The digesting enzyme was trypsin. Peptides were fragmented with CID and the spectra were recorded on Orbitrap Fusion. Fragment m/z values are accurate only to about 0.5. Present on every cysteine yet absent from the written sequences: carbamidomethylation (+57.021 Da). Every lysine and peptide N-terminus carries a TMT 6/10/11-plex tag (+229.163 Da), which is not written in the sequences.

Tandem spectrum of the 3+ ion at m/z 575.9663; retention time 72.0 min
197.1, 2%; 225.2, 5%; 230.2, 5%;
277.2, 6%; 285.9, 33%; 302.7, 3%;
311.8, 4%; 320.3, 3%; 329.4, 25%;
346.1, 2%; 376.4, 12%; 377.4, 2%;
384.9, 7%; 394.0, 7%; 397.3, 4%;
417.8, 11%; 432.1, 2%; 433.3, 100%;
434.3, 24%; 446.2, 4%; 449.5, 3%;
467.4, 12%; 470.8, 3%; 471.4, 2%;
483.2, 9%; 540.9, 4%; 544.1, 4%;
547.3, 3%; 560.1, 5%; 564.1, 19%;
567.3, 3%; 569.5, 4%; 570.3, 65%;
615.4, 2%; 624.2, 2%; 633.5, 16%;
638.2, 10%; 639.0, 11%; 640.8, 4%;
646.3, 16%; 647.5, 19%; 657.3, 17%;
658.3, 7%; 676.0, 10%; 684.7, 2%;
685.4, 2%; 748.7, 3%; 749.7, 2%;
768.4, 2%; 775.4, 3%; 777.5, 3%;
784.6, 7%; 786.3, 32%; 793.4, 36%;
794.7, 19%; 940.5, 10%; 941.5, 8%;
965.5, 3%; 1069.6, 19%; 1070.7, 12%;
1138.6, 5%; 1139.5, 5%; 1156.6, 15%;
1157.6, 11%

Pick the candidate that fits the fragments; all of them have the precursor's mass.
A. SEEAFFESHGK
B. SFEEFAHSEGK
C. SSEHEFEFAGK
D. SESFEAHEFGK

Result: A, SEEAFFESHGK. Totals of matched b and y ions: 19 for A, 8 for B, 4 for C and 6 for D.

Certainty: 99%
Explained peaks:
285.9: y3++
329.4: y4++
376.4: y1
377.4: y1 iso1
394.0: y5++
397.3: b5++
433.3: y2
434.3: y2 iso1
446.2: b2
467.4: y6++
540.9: y7++
547.3: a3
638.2: b9-H2O++
640.8: y9++
646.3: b4
647.5: b9++
657.3: y4
658.3: y4 iso1
676.0: b10++
768.4: y5-H2O
775.4: b5-H2O
786.3: y5
793.4: b5
940.5: b6
941.5: b6 iso1
1069.6: b7
1070.7: b7 iso1
1138.6: b8-H2O
1139.5: b8-H2O iso1
1156.6: b8
1157.6: b8 iso1